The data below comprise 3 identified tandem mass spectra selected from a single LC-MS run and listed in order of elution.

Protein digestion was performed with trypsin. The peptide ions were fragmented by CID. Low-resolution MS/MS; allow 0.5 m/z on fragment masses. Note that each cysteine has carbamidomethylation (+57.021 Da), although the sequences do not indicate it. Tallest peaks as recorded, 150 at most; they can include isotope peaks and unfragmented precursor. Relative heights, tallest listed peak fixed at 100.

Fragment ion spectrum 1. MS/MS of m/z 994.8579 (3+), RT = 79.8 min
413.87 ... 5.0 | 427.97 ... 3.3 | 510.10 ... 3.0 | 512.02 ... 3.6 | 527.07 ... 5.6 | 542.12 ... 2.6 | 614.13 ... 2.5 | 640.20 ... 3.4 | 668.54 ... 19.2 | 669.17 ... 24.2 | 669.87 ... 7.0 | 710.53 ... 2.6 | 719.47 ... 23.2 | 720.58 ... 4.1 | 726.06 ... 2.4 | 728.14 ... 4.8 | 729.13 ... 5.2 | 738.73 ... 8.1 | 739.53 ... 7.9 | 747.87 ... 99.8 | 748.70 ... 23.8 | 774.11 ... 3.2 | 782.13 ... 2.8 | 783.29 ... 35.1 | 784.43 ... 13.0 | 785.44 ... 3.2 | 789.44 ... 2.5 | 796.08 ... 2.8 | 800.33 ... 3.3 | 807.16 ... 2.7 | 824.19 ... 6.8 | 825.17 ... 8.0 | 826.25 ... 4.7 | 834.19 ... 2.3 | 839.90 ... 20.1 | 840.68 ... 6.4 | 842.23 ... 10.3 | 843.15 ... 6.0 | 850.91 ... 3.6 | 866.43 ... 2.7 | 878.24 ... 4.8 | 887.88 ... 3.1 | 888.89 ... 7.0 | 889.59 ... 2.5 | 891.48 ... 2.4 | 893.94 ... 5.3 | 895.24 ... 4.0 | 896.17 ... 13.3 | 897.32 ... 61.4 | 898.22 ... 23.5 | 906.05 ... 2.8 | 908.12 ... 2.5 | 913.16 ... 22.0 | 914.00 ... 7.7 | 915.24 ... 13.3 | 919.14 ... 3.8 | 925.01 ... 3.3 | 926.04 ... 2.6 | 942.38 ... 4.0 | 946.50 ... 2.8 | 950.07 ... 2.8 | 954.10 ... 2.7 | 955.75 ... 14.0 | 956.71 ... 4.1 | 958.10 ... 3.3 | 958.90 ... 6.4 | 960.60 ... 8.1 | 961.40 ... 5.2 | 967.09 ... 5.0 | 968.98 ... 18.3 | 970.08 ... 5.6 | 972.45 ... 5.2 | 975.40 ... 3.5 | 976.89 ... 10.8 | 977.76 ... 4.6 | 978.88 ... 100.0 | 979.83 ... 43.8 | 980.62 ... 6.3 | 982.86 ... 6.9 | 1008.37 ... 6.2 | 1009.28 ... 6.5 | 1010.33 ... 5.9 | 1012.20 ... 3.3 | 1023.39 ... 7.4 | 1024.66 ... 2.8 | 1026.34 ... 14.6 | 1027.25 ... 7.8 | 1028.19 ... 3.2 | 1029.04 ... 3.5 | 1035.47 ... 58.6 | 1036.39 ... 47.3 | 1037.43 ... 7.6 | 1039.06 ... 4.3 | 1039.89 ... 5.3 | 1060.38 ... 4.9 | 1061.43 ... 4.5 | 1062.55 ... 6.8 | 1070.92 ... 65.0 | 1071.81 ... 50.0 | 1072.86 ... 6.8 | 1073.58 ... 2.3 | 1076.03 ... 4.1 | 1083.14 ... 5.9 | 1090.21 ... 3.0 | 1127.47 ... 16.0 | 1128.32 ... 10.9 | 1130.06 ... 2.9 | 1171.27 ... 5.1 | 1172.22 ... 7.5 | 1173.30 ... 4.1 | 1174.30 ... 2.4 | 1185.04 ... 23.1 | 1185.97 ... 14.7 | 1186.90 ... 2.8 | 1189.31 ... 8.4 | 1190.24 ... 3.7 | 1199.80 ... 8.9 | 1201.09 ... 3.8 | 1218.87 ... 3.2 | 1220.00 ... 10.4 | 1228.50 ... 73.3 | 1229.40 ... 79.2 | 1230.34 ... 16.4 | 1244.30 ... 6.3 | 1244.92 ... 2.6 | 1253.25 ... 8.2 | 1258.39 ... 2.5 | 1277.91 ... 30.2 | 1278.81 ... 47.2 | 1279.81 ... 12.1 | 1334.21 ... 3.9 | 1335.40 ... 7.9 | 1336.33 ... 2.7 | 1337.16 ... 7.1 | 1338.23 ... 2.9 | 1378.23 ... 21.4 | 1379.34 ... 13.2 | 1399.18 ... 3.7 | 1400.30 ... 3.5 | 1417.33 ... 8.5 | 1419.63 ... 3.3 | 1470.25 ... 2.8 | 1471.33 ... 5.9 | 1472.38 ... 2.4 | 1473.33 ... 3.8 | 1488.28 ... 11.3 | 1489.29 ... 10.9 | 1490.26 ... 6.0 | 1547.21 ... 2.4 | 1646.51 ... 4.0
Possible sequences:
- LNSLVSDLALYDIAGTPGVAADVSHINTR [high]
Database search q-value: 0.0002
What each peak is: 669.17 -> y13(2+), 719.47 -> y14(2+), 747.87 -> y15(2+), 783.29 -> y16(2+), 839.90 -> y17(2+), 842.23 -> b8, 843.15 -> b8+i, 897.32 -> y18(2+), 978.88 -> y19(2+), 1026.34 -> b10 or y20-H2O(2+), 1035.47 -> y20(2+), 1070.92 -> y21(2+), 1127.47 -> y22(2+), 1185.04 -> y23(2+), 1228.50 -> y24(2+), 1277.91 -> y25(2+), 1378.23 -> y27(2+)

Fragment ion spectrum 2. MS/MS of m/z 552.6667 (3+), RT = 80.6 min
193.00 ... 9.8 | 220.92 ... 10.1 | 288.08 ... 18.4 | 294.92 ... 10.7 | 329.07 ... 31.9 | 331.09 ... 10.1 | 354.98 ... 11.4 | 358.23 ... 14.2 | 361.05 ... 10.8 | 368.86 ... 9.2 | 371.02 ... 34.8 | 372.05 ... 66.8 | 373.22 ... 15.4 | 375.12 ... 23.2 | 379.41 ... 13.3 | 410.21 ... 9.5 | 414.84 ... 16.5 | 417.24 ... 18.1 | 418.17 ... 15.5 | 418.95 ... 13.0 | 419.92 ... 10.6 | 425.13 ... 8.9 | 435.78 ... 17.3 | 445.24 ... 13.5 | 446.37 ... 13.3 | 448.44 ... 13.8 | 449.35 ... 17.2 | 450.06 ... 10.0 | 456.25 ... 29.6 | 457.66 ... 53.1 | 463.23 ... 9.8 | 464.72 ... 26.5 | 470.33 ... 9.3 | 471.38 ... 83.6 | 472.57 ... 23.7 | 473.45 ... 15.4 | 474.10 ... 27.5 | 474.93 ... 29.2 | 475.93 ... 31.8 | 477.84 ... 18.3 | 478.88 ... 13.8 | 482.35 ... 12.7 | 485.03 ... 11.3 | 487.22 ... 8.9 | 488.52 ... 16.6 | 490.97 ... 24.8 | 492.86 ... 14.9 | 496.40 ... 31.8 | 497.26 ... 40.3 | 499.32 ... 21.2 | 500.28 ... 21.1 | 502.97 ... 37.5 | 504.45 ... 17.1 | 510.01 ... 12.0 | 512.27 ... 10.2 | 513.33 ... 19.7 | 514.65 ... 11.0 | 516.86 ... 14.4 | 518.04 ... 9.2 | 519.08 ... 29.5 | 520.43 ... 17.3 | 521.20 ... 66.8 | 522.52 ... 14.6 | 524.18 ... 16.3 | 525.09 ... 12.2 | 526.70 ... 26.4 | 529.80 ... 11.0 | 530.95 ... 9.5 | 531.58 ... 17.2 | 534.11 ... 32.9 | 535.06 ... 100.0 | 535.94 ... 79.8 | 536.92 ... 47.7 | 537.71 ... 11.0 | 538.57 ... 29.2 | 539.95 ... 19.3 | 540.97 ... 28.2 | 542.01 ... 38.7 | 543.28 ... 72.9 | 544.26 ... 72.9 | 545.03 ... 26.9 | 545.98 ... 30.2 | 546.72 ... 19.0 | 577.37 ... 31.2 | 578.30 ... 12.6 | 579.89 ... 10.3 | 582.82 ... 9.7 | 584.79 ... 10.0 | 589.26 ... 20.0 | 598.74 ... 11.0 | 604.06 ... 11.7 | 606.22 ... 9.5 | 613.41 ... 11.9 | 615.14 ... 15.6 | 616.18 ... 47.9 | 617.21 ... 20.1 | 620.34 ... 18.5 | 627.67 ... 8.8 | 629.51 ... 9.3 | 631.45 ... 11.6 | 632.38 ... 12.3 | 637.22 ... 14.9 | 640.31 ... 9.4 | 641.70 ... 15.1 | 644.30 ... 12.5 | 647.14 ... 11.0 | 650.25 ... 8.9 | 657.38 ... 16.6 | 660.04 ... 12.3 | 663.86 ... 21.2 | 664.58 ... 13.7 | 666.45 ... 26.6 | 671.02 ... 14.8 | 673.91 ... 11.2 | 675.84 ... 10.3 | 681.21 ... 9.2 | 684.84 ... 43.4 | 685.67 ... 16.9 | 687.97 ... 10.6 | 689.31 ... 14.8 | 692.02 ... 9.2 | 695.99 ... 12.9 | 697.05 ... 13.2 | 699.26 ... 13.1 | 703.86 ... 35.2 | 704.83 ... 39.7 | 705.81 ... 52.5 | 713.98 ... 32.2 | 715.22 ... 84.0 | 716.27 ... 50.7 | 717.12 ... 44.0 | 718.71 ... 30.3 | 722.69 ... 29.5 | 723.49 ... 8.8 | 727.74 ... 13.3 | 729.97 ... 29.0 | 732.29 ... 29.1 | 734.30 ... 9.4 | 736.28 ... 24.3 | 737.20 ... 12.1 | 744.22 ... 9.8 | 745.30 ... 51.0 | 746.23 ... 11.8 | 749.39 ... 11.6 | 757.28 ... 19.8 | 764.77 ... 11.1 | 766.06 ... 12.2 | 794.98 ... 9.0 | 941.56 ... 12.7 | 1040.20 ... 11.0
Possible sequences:
- VFGLTINPVVLQSIR [fairly high]
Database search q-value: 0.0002
What each peak is: 288.08 -> y2, 375.12 -> y3, 456.25 -> y8(2+), 471.38 -> b9(2+), 502.97 -> y4, 513.33 -> y9(2+), 521.20 -> b10(2+), 577.37 -> b11(2+), 616.18 -> y5, 617.21 -> y5+i, 620.34 -> y11(2+), 684.84 -> b13(2+), 705.81 -> y13(2+), 715.22 -> y6, 716.27 -> y6+i, 745.30 -> b7, 746.23 -> b7+i

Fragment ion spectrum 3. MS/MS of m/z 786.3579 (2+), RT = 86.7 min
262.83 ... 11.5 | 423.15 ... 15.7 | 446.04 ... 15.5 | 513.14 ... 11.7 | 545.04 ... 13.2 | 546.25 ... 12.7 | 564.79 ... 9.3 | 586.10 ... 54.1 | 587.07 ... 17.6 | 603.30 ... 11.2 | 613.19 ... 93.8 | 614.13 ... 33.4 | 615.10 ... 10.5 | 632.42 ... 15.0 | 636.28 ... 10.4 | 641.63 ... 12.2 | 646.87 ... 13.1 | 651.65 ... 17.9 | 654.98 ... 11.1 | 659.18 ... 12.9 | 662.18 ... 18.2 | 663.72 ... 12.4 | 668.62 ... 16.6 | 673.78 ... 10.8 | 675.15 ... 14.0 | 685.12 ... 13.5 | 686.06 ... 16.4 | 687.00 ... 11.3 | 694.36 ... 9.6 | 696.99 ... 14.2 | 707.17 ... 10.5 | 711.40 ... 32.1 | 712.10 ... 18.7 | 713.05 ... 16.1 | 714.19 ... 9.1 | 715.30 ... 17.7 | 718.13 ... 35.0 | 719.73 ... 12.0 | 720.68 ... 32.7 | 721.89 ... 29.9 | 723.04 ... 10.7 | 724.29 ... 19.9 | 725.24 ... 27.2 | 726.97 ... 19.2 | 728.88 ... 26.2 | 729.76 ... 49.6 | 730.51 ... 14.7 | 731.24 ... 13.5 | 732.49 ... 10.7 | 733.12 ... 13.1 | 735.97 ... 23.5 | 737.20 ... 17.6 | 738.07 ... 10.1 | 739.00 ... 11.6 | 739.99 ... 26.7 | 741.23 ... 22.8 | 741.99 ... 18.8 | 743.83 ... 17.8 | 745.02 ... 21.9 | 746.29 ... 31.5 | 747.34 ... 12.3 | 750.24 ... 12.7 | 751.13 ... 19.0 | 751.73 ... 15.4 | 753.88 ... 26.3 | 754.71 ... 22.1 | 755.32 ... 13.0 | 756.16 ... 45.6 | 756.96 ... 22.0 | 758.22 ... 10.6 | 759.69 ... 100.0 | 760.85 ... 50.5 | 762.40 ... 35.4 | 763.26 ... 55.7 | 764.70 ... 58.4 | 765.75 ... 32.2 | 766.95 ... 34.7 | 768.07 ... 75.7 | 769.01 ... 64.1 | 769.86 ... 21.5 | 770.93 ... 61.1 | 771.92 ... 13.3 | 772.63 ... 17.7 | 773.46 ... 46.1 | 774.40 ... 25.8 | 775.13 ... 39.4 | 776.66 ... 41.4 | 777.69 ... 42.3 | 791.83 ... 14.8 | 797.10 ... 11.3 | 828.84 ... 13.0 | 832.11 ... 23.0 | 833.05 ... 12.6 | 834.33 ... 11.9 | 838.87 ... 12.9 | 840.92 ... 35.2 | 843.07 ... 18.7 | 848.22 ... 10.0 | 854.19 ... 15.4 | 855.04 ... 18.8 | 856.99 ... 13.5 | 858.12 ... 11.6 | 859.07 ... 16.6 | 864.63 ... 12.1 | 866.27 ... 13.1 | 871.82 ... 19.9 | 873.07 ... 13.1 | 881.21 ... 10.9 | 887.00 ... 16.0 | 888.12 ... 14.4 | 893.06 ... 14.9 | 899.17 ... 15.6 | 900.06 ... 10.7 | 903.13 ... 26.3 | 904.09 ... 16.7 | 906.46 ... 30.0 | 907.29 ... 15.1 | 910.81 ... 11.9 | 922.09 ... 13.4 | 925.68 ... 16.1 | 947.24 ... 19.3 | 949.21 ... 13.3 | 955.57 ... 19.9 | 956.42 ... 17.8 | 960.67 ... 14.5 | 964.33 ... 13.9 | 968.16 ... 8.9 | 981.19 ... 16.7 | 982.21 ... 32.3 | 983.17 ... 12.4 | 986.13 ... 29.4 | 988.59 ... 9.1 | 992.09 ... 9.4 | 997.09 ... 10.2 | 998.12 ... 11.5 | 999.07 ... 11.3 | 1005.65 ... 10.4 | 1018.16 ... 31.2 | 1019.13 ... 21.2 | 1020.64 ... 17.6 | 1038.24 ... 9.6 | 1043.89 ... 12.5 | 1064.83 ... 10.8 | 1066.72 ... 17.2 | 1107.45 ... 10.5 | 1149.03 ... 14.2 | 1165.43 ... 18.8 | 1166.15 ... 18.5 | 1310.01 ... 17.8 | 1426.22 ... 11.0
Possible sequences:
- DFGSFDAFVYEFK [fairly high]
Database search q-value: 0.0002
What each peak is: 423.15 -> y3, 586.10 -> y4, 587.07 -> y4+i, 777.69 -> prec-H2O(2+), 1165.43 -> y9